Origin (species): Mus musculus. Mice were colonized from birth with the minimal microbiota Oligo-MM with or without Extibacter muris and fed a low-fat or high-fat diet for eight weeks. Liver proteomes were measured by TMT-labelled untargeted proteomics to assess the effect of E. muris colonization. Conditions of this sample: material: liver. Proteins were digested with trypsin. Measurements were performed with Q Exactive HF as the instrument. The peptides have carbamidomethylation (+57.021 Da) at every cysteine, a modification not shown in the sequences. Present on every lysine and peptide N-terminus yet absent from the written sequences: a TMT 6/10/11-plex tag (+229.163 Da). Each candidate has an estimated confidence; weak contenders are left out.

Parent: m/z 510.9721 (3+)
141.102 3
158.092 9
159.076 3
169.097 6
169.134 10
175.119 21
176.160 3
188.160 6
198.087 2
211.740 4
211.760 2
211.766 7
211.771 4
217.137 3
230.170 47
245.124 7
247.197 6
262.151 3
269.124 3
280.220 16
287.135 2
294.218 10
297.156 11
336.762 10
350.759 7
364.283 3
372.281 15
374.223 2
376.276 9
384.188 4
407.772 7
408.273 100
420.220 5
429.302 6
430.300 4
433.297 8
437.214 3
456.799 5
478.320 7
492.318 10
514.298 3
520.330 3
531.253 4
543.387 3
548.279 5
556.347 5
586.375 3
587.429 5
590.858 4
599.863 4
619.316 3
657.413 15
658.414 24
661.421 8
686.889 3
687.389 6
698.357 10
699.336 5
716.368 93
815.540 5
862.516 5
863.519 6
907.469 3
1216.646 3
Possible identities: {"KLDPAQSASR": "99%"}
Elemental formula: C60[13C]8H117N17[15N]2O20
Calculated mass: 1529.8931 Da
Precursor mass error: +0.9 ppm
Taxon: Mus musculus
Observed mass: 1529.894 Da
Order not fixed by the main ion series: none
Labelled peaks: 408.273 -> b(3)^2 | 716.368 -> y(7) | 230.170 -> whole tag | 175.119 -> y(1) | 297.156 -> internal PAQ | 294.218 -> b(1)^2 | 492.318 -> b(5)^2 | 698.357 -> y(7)-18 | 158.092 -> y(1)-17 | 245.124 -> y(2)-17 | 350.759 -> b(2)^2 | 169.097 -> internal PA | 556.347 -> b(6)^2 | 456.799 -> b(4)^2 | 699.336 -> y(7)-17 | 587.429 -> b(1) | 420.220 -> y(4) | 548.279 -> y(5) | 815.540 -> b(3) | 590.858 -> b(7)-18^2 | 531.253 -> y(5)-17 | 384.188 -> internal PAQS | 599.863 -> b(7)^2 | 141.102 -> internal PA-28 | 262.151 -> y(2) | 159.076 -> internal SA | 619.316 -> y(6) | 269.124 -> internal AQS-18 | 287.135 -> internal AQS